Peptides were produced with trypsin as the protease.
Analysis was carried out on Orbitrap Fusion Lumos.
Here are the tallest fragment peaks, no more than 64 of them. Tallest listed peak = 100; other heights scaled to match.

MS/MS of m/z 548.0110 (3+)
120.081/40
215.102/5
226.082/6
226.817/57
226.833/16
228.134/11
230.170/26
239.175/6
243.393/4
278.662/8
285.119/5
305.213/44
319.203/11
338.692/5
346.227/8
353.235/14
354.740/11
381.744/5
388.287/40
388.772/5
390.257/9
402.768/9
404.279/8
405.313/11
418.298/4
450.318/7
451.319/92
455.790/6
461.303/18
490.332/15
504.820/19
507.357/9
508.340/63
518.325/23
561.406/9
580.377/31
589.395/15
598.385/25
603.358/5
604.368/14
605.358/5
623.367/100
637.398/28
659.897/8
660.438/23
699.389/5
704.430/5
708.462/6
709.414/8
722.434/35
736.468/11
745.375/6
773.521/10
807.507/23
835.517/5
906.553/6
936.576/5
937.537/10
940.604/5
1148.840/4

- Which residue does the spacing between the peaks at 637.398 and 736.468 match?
  The residue mass of valine (V) is 99.068, which matches the gap of 99.070.

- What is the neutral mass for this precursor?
  1641.011 Da; that is (m/z − 1.00728) times 3.

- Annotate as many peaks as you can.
  451.319 = y1 +K(+304.21); 508.340 = y2 +G; 623.367 = y3 +D; 722.434 = y4 +V; 835.517 = y5 +L; 906.553 = y6 +A; 580.377 = b2 +FK(+304.21); 637.398 = b3 +G; 319.203 = b3^2; 736.468 = b4 +V; 807.507 = b5 +A; 490.332 = y2-H2O; 605.358 = y3-H2O; 704.430 = y4-H2O; 215.102 = internal VD; 228.134 = internal GVA; 589.395 = internal K(+304.21)GV; 660.438 = internal K(+304.21)GVA; 120.081 = imm F; 305.213 = cleaved tag

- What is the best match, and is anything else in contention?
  {"FK(+304.21)GVALVDGK(+304.21)": 0.99}

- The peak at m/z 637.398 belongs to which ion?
  Assignment for m/z 637.398: b3, i.e. the first 3 residues (FKG), charge 1+.

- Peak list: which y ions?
  y1, y2, y3, y4, y5 and y6.

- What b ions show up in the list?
  b2, b3, b4 and b5.

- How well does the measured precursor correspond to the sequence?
  Theoretical m/z 548.0110; mass error +0.1 ppm.